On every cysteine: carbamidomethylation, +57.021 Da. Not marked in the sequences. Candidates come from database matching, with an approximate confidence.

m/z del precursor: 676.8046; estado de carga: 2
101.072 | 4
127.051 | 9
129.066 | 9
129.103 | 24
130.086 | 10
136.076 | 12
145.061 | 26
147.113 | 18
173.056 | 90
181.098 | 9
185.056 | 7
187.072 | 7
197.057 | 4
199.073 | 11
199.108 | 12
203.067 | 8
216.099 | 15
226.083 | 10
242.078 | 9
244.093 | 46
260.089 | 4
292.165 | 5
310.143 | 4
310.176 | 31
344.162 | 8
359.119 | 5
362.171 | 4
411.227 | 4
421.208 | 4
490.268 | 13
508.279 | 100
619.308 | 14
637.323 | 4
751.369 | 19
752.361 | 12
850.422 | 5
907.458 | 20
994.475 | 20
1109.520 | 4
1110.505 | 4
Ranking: {"DGADSGVNEPTYK": "99%"}
Chemical formula: C56H85N15O24 | Share of listed intensity explained: 92% | Cleavages seen: 11 of 12 | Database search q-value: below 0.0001 | Protein: Uncharacterized protein (HMPREF9195_00219, A0AA87NRF9) | Residues: 94-106 | Precursor neutral mass: 1351.595 Da
Matched peaks:
147.113 y1
310.176 y2
411.227 y3
508.279 y4
637.323 y5
751.369 y6
850.422 y7
907.458 y8
994.475 y9
1109.520 y10
173.056 b2
244.093 b3
359.119 b4
129.103 y1-18
130.086 y1-17
292.165 y2-18
490.268 y4-18
619.308 y5-18
226.083 b3-18
145.061 a2
216.099 a3
101.072 GA-28 internal
129.066 GA internal
181.098 PT-18 internal
185.056 DS-18 internal
187.072 AD internal
199.108 PT internal
203.067 DS internal
242.078 DSG-18 internal
260.089 DSG internal
344.162 PTY-18 internal
362.171 PTY internal
136.076 Y immonium

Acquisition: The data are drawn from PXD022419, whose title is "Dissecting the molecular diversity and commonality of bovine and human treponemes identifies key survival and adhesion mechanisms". Conditions of this sample: material: cell pellet. Digested with trypsin. Instrument of acquisition: Q Exactive.